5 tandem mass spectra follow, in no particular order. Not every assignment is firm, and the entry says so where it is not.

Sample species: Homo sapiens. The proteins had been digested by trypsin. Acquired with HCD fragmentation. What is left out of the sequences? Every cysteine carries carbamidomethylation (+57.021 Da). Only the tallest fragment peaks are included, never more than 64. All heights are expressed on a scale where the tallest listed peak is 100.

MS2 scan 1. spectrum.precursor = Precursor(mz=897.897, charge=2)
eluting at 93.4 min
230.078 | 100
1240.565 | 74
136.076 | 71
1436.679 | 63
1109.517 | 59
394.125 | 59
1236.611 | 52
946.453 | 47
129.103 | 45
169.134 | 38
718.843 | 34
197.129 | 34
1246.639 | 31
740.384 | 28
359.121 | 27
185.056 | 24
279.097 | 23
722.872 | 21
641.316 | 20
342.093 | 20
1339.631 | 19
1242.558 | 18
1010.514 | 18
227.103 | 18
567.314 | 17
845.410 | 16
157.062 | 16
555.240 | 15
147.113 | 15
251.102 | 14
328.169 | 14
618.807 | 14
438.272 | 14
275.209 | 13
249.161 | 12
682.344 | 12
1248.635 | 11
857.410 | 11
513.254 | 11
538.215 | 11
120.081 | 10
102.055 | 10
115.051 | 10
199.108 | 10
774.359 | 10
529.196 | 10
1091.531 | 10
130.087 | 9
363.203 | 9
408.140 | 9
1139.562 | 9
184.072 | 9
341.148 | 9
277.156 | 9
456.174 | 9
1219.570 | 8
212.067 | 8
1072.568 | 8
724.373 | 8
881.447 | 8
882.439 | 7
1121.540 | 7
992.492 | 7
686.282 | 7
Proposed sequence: NN(+0.98)EPVMYTYDEYKK
Certainty: favoured
Next best: N(+0.98)NEPVMYTYDEYKK - outside chance
Precursor neutral mass: 1793.779 Da
Annotation for the first candidate:
b(2): 230.078
y(9): 1240.565
imm(Y): 136.076
y(11): 1436.679
y(8): 1109.517
y(7): 946.453
y(1)-H2O: 129.103
internal PV-CO: 169.134
y(11)(2+): 718.843
internal PV: 197.129
b(3): 359.121
internal YD: 279.097
b(3)-NH3: 342.093
y(10): 1339.631
internal EP: 227.103
y(4): 567.314
y(6): 845.410
b(5): 555.240
y(1): 147.113
internal YD-CO: 251.102
internal PVM: 328.169
y(3): 438.272
y(2): 275.209
y(5): 682.344
b(5)-NH3: 538.215
imm(E): 102.055
internal EP-CO: 199.108
y(12)-H2O(2+): 774.359
y(1)-NH3: 130.087
internal YDE: 408.140
b(4): 456.174
b(2)-H2O: 212.067
b(6): 686.282

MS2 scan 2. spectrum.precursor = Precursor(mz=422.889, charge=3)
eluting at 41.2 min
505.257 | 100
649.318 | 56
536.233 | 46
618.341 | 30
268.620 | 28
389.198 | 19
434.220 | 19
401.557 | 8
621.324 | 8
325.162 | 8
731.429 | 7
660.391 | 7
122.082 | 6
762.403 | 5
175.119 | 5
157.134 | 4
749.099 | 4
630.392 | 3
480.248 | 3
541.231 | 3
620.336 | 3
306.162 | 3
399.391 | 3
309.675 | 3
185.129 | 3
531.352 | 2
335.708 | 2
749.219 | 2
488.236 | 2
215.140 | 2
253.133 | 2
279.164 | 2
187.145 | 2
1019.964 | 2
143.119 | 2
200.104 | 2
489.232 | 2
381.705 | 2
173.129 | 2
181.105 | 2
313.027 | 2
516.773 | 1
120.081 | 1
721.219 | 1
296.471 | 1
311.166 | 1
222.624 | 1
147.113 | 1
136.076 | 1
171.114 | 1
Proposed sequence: RTMM(+15.99)LLAQMR
Certainty: probable
Next best: none
Mods: oxidation on M4; Backbone bonds with an ion: 7 of 9; Precursor neutral mass: 1265.645 Da
Annotation:
y(4): 505.257
b(5): 649.318
b(4): 536.233
y(5): 618.341
b(4)(2+): 268.620
b(3): 389.198
y(3): 434.220
parent-CH4SO(3+): 401.557
a(5): 621.324
b(5)(2+): 325.162
y(6): 731.429
b(6): 762.403
y(1): 175.119
internal LA-CO: 157.134
y(2): 306.162
y(5)(2+): 309.675
internal LA: 185.129
y(4)(2+): 253.133
internal AQ: 200.104
b(6)(2+): 381.705

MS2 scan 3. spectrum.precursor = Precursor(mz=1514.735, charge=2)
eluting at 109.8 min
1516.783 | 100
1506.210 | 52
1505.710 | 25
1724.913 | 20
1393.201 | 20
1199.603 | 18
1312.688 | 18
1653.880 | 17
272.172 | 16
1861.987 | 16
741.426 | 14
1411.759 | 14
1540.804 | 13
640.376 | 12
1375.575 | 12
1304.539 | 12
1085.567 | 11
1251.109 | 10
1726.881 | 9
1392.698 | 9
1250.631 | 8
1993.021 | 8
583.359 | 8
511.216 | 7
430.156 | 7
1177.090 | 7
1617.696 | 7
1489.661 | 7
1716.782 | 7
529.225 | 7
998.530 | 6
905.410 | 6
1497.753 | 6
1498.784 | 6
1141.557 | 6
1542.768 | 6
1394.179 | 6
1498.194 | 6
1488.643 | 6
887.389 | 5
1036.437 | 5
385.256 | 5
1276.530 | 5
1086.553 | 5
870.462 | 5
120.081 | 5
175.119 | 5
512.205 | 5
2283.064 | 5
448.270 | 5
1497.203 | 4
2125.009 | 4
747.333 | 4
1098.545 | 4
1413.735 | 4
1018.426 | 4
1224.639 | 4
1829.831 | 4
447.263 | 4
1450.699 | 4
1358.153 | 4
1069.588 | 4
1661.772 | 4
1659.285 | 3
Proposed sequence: EDANVFASAMMHALEVLNSQETGPTLPR
Certainty: secure
Next best: none
Mods: none; Backbone bonds with an ion: 23 of 27; Precursor neutral mass: 3027.455 Da
Annotation:
parent-NH3(2+): 1506.210
parent-H2O(2+): 1505.710
y(16): 1724.913
y(26)(2+) isotope: 1393.201
y(11): 1199.603
y(12): 1312.688
y(15): 1653.880
y(2): 272.172
y(17): 1861.987
y(7): 741.426
y(13): 1411.759
y(14): 1540.804
y(6): 640.376
b(13): 1375.575
b(12): 1304.539
y(10): 1085.567
y(26)(2+): 1392.698
y(23)(2+): 1250.631
y(18): 1993.021
y(5): 583.359
b(5)-H2O: 511.216
b(4): 430.156
y(22)(2+): 1177.090
b(15): 1617.696
b(16): 1716.782
b(5): 529.225
y(9): 998.530
b(9): 905.410
y(21)(2+): 1141.557
b(14): 1488.643
b(9)-H2O: 887.389
b(10): 1036.437
y(3): 385.256
y(8): 870.462
imm(F): 120.081
y(1): 175.119
b(5)-NH3: 512.205
b(7): 747.333
b(10)-H2O: 1018.426
b(17): 1829.831

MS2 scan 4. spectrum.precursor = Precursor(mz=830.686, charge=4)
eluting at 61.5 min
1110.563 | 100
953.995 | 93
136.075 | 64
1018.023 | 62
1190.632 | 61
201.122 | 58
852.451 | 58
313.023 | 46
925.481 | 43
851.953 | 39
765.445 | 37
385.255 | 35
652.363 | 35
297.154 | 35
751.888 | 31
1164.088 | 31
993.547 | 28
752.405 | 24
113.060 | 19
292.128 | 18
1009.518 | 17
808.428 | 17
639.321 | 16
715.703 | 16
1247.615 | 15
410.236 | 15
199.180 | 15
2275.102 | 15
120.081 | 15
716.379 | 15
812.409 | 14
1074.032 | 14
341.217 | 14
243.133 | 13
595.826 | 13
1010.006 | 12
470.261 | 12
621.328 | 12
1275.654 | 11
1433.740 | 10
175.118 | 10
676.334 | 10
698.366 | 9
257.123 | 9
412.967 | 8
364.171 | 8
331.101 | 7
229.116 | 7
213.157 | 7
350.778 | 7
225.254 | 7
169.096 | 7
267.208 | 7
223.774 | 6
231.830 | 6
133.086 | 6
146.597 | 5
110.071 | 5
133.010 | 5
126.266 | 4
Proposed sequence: DLPAQLLELYQQGFSLAALHPFVQPTHER with an M+1 precursor
Certainty: probable
Next best: none
Mods: none; Backbone bonds with an ion: 13 of 28; Precursor neutral mass: 3318.715 Da (M+1 peak)
Annotation:
y(9): 1110.563
y(17)(2+): 953.995
imm(Y): 136.075
y(18)(2+): 1018.023
a(2): 201.122
y(15)(2+) isotope: 852.451
y(16)(2+): 925.481
y(15)(2+): 851.953
internal PAQLLE: 652.363
internal PAQ: 297.154
y(13)(2+): 751.888
b(9): 993.547
internal YQ: 292.128
y(18)-NH3(2+): 1009.518
y(14)(2+): 808.428
y(5): 639.321
y(10): 1247.615
internal LPAQ: 410.236
imm(F): 120.081
y(12)(2+): 716.379
internal LE: 243.133
b(6)-NH3: 621.328
y(22)-H2O(2+): 1275.654
y(1): 175.118
internal QQ: 257.123
b(2): 229.116
internal PA: 169.096
imm(H): 110.071

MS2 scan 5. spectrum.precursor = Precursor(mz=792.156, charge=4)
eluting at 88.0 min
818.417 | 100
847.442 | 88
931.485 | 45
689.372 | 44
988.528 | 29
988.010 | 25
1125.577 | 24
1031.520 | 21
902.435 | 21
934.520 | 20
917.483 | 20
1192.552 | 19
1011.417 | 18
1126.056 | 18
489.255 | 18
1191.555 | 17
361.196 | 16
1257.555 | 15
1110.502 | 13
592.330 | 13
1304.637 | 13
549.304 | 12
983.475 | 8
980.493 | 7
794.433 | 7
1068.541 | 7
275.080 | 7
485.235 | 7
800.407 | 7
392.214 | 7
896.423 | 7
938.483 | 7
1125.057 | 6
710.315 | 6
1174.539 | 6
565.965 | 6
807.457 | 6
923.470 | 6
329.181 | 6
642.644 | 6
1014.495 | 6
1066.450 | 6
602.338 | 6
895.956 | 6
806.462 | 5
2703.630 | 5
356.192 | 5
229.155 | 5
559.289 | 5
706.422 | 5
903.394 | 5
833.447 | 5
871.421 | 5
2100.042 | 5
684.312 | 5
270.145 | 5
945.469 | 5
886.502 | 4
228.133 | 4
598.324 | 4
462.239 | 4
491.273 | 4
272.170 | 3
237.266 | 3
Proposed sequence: NLQEILHGAVRFSNNPALCNVESIQWR
Certainty: secure
Next best: none
Mods: only the fixed ones; Backbone bonds with an ion: 15 of 26; Precursor neutral mass: 3164.595 Da
Annotation:
y(6): 818.417
b(15)(2+): 847.442
b(17)(2+): 931.485
y(5): 689.372
y(8): 1031.520
y(7): 917.483
y(9) isotope: 1192.552
y(3): 489.255
y(9): 1191.555
y(2): 361.196
y(10): 1304.637
internal CN: 275.080
b(4): 485.235
y(6)-H2O: 800.407
b(20)(2+): 1125.057
y(9)-NH3: 1174.539
internal SIQ: 329.181
y(8)-NH3: 1014.495
y(4): 602.338
b(16)(2+): 895.956
b(3): 356.192
b(2): 228.133
b(5): 598.324